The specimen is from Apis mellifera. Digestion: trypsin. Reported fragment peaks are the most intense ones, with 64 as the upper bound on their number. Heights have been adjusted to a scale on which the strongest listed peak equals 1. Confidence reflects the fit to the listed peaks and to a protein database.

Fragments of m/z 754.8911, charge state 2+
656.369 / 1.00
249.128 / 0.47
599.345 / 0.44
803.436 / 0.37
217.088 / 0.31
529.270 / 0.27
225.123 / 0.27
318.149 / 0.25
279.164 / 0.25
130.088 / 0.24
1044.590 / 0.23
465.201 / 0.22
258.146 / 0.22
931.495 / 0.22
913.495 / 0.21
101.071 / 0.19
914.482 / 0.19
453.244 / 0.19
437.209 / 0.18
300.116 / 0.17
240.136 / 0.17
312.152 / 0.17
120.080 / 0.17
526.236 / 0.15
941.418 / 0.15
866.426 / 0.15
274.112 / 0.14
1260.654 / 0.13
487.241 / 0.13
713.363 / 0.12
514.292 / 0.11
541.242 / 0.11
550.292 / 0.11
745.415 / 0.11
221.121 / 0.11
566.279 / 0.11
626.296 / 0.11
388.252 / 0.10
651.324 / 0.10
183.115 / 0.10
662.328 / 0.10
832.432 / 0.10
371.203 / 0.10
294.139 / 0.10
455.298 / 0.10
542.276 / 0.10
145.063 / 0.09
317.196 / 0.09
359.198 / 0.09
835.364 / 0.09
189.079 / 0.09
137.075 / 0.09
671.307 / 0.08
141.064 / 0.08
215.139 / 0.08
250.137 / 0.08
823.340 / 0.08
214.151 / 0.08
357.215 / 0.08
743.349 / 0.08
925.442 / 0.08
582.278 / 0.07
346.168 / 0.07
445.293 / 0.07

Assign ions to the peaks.
- immonium Q, 101.071
- immonium F, 120.080
- y1-NH3, 130.088
- a2, 221.121
- b2, 249.128
- y2-NH3, 258.146
- b3-H2O, 318.149
- y3, 388.252
- int. PGGIQ, 453.244
- b4, 465.201
- y10-NH3++, 514.292
- y6, 599.345
- y7, 656.369
- y8, 803.436
- y9-NH3, 914.482
- y9, 931.495
- y10, 1044.590
- y12, 1260.654

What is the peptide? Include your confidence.
1) FTSELQFGPGGIQK, probability 0.99

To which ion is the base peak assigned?
m/z 656.369 is due to y7, that is, the last 7 residues (GPGGIQK), charge 1+.

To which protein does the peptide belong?
malate dehydrogenase (LOC725281, A0A7M7ILM9), residues 333 to 346.

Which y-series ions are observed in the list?
y3, y6, y7, y8, y9, y10 and y12.

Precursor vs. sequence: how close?
The calculated m/z equals 754.8908; accordingly, the error equals +0.4 ppm.